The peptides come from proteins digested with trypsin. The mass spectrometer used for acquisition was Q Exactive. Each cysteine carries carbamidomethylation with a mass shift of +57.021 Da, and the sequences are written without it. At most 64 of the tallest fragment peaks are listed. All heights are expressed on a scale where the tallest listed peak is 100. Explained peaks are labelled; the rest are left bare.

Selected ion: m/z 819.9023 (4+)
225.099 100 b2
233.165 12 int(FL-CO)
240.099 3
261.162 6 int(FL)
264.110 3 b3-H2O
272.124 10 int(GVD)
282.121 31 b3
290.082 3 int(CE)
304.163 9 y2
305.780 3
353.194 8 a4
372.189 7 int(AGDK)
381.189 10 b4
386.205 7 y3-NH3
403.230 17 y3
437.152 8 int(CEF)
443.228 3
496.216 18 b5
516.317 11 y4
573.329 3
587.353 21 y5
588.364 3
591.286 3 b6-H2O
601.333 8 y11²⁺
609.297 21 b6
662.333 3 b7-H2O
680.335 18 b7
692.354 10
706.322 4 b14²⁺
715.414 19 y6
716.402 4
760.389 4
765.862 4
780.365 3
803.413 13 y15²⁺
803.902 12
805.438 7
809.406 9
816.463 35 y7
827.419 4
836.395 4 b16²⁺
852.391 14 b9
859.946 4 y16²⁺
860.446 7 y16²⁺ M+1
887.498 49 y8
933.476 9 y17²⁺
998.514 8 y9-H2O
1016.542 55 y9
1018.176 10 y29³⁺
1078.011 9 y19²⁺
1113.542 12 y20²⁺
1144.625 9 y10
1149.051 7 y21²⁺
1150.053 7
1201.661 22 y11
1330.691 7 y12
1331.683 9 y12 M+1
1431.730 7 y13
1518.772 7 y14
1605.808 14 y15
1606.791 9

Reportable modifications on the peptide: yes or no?
No, there is none to report.

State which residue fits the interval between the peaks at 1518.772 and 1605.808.
The distance between the peaks is 87.036, which fits the residue mass of serine (S), 87.032.

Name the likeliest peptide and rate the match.
SHGVDIAGDKAACEFLSSTEGKEATQAIVER - confident